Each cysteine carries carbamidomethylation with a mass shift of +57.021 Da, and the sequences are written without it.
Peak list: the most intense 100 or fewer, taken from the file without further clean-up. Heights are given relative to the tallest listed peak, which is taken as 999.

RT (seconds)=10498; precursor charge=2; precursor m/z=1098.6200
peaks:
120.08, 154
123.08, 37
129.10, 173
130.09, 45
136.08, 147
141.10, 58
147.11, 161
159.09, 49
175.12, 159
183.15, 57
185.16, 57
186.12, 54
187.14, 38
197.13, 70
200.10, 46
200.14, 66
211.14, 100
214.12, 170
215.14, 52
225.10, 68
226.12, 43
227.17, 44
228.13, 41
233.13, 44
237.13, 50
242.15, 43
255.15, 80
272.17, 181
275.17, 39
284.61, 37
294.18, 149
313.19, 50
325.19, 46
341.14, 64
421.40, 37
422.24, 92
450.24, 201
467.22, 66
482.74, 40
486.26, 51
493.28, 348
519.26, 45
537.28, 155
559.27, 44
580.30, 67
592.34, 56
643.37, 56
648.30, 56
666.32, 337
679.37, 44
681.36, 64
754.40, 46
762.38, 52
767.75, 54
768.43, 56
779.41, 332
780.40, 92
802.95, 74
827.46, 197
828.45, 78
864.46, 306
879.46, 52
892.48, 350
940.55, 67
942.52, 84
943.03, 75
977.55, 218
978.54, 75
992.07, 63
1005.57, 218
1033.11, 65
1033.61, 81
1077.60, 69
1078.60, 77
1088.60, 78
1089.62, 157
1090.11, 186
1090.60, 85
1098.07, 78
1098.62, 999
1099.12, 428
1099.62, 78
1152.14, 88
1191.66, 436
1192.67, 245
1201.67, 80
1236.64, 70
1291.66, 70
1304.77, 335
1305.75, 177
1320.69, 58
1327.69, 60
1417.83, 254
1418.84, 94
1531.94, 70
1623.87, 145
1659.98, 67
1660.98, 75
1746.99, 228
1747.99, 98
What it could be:
1) NVVHSEIIITLLSNAVAQFK [very high]
Modifications: none
Elemental formula: C100H166N26O29
Protein: Trafficking protein particle complex subunit 11 (TRAPPC11, Q7Z392)
Residues: 425-444
Protein's organism: Homo sapiens
Precursor neutral mass: 2195.225 Da
Annotated peaks: 120.08: immonium F, 129.10: y1-H2O, 130.09: y1-NH3, 147.11: y1, 186.12: a2, 187.14: int IT-CO, 197.13: int IT-H2O, 200.10: int AQ, 214.12: b2, 215.14: int IT, 225.10: int HS, 227.17: int II, 237.13: int VH, 242.15: int AVA, 294.18: y2, 313.19: b3, 422.24: y3, 450.24: b4, 467.22: int HSEI, 493.28: y4, 519.26: b5-H2O, 537.28: b5, 592.34: y5, 648.30: b6-H2O, 666.32: b6, 762.38: b7-NH3, 779.41: b7, 802.95: b15(2+), 864.46: y8, 892.48: b8, 942.52: y17(2+), 943.03: y17(2+)+i, 977.55: y9, 992.07: y18(2+), 1005.57: b9, 1088.60: b10-H2O, 1089.62: precursor-H2O(2+), 1090.11: precursor-H2O(2+)+i, 1098.62: precursor(2+), 1099.12: precursor(2+)+i, 1099.62: precursor(2+)+2i, 1191.66: y11, 1192.67: y11+i, 1201.67: b11-H2O, 1304.77: y12, 1417.83: y13, 1418.84: y13+i, 1659.98: y15, 1660.98: y15+i, 1746.99: y16, 1747.99: y16+i

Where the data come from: Organism(s): Homo sapiens. Conditions of this sample: run type: fraction series; strain: HEK293; material: cells; dose: 1 mg peptide; fraction: 04. Proteins were proteolysed with trypsin. Precursors were fragmented using HCD.